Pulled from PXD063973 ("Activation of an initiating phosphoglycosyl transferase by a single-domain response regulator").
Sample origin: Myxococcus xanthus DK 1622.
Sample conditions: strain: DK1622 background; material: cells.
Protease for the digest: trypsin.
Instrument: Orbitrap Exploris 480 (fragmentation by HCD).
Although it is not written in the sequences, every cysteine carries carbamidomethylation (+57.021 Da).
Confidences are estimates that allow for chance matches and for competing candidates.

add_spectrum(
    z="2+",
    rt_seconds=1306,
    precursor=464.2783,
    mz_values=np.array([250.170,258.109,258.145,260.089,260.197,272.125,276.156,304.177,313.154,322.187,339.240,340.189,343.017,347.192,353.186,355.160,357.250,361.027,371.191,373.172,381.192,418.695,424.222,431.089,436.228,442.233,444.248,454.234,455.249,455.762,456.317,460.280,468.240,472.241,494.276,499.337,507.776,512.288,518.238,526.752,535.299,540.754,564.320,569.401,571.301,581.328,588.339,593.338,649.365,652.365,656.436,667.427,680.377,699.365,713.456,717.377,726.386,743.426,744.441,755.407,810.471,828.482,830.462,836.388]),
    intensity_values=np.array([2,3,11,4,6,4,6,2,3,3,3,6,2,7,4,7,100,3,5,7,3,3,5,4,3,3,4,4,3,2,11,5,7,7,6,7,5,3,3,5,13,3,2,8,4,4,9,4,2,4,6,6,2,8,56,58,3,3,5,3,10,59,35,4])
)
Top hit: VDGSLVPLK
Assignment confidence: 99%
Other contenders: nothing close
Theoretical neutral mass: 926.5437 Da
Precursor error: -1.8 ppm
Matched intensity: 51%
Bond coverage: 7 of 8
Stretches of unproven order: L8-K9
Annotation: 258.145 -> int. GSL; 260.089 -> int. DGS; 260.197 -> y(2); 272.125 -> b(3); 339.240 -> y(3)-18; 357.250 -> y(3); 373.172 -> int. DGSL; 444.248 -> a(5); 454.234 -> b(5)-18; 455.762 -> prec-17^2+; 456.317 -> y(4); 472.241 -> b(5); 569.401 -> y(5); 656.436 -> y(6); 713.456 -> y(7); 810.471 -> y(8)-18; 828.482 -> y(8)